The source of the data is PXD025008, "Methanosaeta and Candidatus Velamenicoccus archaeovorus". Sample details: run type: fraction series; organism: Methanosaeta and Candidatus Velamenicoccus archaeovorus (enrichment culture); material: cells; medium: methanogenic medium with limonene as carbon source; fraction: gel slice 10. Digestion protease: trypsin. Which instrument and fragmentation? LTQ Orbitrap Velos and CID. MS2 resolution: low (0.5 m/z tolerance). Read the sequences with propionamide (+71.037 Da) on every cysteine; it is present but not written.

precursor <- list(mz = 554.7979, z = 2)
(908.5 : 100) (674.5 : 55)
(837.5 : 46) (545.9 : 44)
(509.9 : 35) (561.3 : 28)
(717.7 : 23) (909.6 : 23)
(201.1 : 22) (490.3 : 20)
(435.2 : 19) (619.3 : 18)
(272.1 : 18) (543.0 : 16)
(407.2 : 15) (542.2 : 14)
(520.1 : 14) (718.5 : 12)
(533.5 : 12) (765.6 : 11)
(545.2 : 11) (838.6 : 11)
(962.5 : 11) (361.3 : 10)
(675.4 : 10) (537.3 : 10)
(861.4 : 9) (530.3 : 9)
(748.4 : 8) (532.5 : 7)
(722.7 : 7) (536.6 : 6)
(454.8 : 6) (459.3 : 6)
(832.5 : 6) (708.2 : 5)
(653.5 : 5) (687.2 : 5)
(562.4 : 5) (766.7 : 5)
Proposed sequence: AEAYIAELTK
Match probability: 0.99
Mass error: +0.1 ppm | Matched intensity: 70% | Backbone bonds with an ion: 8 of 9
Fragment ions: {"y3+": 361.3, "y4+": 490.3, "y5+": 561.3, "y6+": 674.5, "y7+": 837.5, "y8+": 908.5, "y8++": 454.8, "b2+": 201.1, "b3+": 272.1, "b4+": 435.2, "b6+": 619.3, "b7+": 748.4, "b8+": 861.4, "b9+": 962.5, "b5-H2O+": 530.3, "a4+": 407.2, "p-H2O++": 545.9, "y5+ iso1": 562.4, "y6+ iso1": 675.4, "y7+ iso1": 838.6, "y8+ iso1": 909.6}